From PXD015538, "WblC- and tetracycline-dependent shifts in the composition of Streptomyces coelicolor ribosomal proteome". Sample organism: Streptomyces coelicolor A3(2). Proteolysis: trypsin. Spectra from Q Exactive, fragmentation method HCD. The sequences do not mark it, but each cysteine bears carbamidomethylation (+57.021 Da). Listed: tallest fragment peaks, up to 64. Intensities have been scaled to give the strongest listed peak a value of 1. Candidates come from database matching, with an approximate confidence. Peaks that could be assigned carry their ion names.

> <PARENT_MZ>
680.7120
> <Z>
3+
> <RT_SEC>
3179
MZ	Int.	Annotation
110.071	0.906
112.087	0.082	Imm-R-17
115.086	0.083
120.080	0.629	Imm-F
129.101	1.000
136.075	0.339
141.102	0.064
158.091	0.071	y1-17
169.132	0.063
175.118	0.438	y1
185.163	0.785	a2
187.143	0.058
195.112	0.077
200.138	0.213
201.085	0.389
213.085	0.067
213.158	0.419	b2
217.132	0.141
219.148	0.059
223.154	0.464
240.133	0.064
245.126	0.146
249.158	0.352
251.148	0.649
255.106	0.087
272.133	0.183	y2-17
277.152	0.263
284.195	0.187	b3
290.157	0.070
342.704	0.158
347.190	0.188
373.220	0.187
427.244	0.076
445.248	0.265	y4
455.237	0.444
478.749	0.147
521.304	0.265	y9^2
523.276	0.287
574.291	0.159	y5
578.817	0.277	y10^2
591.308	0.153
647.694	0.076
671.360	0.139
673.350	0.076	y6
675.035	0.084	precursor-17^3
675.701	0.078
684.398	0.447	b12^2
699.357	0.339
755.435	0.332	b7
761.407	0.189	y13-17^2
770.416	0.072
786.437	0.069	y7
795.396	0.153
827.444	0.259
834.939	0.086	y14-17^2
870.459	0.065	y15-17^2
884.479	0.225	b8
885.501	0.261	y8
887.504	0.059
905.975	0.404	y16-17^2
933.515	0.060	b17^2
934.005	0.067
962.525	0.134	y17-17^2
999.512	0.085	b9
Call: VIAAFPREDRVLVEGVNR (prob. 0.99)
Elemental formula: C90H150N28O26
Theoretical neutral mass: 2039.1276 Da
Error: -6.6 ppm
Intensity explained: 43%
Bond coverage: 11 of 17
Protein: Large ribosomal subunit protein uL24 (rplX, Q9L0C9)
Location: 23-40
Measured neutral mass: 2039.114 Da
Residues whose order the peaks leave open: V1-I2, A4-R7, G15-N17